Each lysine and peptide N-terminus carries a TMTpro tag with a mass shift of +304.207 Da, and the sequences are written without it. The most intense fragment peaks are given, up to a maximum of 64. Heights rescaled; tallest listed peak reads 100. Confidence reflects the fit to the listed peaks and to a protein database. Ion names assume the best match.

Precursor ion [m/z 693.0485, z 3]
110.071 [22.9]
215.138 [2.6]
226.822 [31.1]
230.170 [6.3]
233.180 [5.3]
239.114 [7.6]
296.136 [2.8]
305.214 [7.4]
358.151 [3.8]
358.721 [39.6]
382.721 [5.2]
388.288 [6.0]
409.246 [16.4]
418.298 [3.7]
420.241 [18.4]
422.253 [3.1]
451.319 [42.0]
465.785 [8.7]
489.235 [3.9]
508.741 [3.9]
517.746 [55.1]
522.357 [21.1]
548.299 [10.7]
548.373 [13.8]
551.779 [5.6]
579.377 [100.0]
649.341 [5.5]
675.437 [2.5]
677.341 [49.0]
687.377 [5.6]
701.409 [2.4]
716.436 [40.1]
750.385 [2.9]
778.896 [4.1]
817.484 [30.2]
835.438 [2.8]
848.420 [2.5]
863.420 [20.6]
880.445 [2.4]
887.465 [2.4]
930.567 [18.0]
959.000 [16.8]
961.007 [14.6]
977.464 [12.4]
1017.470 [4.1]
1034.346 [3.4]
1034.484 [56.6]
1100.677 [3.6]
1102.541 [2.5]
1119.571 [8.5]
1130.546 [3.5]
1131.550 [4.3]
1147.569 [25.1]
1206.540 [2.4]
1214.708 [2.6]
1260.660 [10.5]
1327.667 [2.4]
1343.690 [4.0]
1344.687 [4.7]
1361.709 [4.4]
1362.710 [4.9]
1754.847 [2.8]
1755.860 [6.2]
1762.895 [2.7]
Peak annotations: 451.319: y1 +K, 522.357: y2 +A, 579.377: y3 +G, 716.436: y4 +H, 358.721: y4++, 817.484: y5 +T, 409.246: y5++, 930.567: y6 +I, 465.785: y6++, 1100.677: y8 +GI, 1214.708: y9 +N, 420.241: b1 +D, 548.299: b2 +Q, 677.341: b3 +E, 863.420: b4 +W, 977.464: b5 +N, 1034.484: b6 +G, 1147.569: b7 +I, 1260.660: b8 +I, 1361.709: b9 +T, 1130.546: b7-NH3, 1343.690: b9-H2O, 649.341: a3, 1119.571: a7, 687.377: p-NH3+++, 215.138: int IT, 239.114: int TH, 296.136: int THG, 358.151: int WNG, 110.071: H immonium, 305.214: intact tag, 1131.550: b7-NH3 isotope, 1344.687: b9-H2O isotope, 1362.710: b9 isotope
Top candidate: DQEWNGIITHGAK
Confidence in the match: 0.99
Close rivals: none
Mods: only the fixed ones
Molecular formula: C80[13C]14H147N21[15N]4O27
Precursor mass error: -0.6 ppm
Intensity explained: 74%
Cleavages seen: 12 of 12
Source protein: Propionyl-CoA carboxylase beta chain (pccB, Q6MGR4)
Protein positions: 377-389
Species: Bdellovibrio bacteriovorus

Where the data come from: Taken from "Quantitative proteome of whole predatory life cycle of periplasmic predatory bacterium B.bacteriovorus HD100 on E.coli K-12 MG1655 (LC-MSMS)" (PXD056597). The specimen is from Bdellovibrio bacteriovorus HD100. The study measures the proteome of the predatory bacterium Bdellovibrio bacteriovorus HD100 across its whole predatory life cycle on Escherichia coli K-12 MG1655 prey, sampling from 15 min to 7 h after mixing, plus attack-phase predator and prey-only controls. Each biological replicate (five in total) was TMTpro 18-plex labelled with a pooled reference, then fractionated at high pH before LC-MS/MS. The digestion used trypsin. Data were collected on Orbitrap Fusion Lumos.